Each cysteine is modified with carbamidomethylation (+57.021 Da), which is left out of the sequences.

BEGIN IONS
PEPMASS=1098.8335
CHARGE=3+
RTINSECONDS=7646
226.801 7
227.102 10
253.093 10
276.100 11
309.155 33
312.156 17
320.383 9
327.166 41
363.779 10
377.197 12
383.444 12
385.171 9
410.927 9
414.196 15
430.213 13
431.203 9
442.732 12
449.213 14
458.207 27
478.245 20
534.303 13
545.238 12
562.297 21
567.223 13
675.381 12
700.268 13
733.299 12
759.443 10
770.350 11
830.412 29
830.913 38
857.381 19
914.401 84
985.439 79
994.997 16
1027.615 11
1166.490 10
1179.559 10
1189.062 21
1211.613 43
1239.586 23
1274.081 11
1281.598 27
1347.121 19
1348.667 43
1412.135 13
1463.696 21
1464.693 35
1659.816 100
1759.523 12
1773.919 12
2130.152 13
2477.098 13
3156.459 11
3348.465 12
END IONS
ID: GMSPTQMWCNNSQLPVDHILAGSYETAMR (strong, 90%)
Molecular formula: C139H216N40O45S4; Calculated mass: 3293.4726 Da; Intensity explained: 70%; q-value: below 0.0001; From protein: Coatomer subunit alpha (copa, A0A8C4DT67); Species: Dicentrarchus labrax; Order not fixed by the main ion series: G1-S3, P4-Q6, W8-L14, P15-V16, Y24-E25, A27-R29
Ion assignments: 253.093 int(DH); 276.100 b3; 309.155 int(PTQ-H2O); 312.156 int(PVD); 327.166 int(PTQ); 377.197 y3; 414.196 int(SPTQ); 449.213 int(PVDH); 458.207 int(PTQM); 478.245 y4; 562.297 int(PVDHI); 675.381 int(PVDHIL); 733.299 b7; 770.350 y6; 830.412 y15²⁺; 830.913 y15²⁺ M+1; 857.381 y7; 914.401 y8; 985.439 y9; 1179.559 y21-H2O²⁺; 1211.613 y11; 1281.598 y22²⁺; 1347.121 y23²⁺; 1348.667 y12; 1463.696 y13; 1464.693 y13 M+1; 1659.816 y15

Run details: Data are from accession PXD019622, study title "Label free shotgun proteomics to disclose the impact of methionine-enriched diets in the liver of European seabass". The sample originates from Dicentrarchus labrax. Recorded for this sample: material: liver; time: 85 days of feeding. Enzyme: trypsin. Acquired on Q Exactive.